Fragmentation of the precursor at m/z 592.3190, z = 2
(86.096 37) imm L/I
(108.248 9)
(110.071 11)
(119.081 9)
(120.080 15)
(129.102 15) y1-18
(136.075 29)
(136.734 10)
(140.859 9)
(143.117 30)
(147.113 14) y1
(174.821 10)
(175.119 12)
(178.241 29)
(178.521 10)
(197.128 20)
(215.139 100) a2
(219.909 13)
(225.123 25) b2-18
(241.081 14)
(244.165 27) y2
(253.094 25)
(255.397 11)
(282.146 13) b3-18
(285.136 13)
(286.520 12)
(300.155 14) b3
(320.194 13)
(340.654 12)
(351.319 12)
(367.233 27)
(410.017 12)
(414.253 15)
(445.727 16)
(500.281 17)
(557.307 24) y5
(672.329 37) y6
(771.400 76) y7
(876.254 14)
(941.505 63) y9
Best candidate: EIGIVDQNAPK [confident, 99%]
Formula: C51H86N14O18 | Bond coverage: 7 of 10 | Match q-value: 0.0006 | Measured neutral mass: 1182.623 Da | Order taken from the database: E1-I2, Q7-A9

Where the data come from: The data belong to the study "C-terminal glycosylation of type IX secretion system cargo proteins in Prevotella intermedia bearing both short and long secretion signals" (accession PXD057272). Sample: Prevotella intermedia ATCC 25611 = DSM 20706. Experimental condition: strain: ATCC 25611; medium: brain-heart infusion and tryptic soy broth with hemin, vitamin K and cysteine; time: 24 h growth. Proteins were cut into peptides with trypsin. MS/MS acquired on Orbitrap Fusion Lumos.